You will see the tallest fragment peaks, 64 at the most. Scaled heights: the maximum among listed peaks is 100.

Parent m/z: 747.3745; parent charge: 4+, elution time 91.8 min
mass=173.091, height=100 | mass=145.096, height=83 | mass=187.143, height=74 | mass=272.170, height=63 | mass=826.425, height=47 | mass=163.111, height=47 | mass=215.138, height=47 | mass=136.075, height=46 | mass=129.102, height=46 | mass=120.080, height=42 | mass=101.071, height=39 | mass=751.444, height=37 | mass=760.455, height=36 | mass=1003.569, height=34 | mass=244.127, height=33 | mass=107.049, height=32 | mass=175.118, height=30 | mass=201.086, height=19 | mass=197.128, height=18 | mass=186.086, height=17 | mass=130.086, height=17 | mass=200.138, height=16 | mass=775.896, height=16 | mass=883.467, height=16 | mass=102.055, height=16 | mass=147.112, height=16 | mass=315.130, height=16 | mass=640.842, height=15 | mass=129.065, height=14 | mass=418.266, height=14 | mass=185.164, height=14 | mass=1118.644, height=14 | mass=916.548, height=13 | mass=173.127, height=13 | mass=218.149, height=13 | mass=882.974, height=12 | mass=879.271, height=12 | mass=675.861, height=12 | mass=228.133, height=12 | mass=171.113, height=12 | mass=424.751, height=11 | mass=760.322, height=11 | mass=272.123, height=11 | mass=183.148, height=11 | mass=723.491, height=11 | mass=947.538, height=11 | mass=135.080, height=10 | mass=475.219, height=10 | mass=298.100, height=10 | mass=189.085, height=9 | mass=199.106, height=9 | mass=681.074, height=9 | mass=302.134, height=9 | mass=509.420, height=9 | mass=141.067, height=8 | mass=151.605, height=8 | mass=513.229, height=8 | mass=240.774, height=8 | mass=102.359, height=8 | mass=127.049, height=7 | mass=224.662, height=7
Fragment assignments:
101.071: immonium Q
102.055: immonium E
120.080: immonium F
129.102: y1-H2O
130.086: y1-NH3
136.075: immonium Y
145.096: a2
147.112: y1
173.091: b2
200.138: y2-H2O
218.149: y2
244.127: b3
272.123: AEA internal
302.134: TAE internal
315.130: GQE internal
418.266: y4
513.229: b6-H2O
675.861: y13 2+
760.455: y7
775.896: y15 2+
826.425: y16 2+
882.974: y17 2+
916.548: y9
1003.569: y10
Peptide call: TAAASEYTLGQEITAEAFESGVKVDVTAK
Probability: 0.90
Chemical formula: C130H208N32O48
Monoisotopic mass: 2985.4819 Da
Precursor error: -4.3 ppm
Backbone bonds with an ion: 12 of 28
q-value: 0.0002
Protein: Large ribosomal subunit protein uL3 (rplC, Q9L0E0)
Residues: 88-116
Taxon: Streptomyces coelicolor
Precursor neutral mass: 2985.469 Da

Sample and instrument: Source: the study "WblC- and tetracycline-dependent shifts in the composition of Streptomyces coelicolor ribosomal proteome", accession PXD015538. In terms of species, the sample is from Streptomyces coelicolor A3(2). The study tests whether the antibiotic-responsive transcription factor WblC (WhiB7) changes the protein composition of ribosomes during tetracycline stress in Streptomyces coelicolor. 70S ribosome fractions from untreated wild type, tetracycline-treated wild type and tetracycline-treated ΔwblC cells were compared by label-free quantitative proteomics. The sample: strain: A3(2); material: 70S ribosome fraction; genotype: wild type; treatment: untreated. Proteolysis was carried out with trypsin. Mass spectrometer Q Exactive, fragmentation HCD.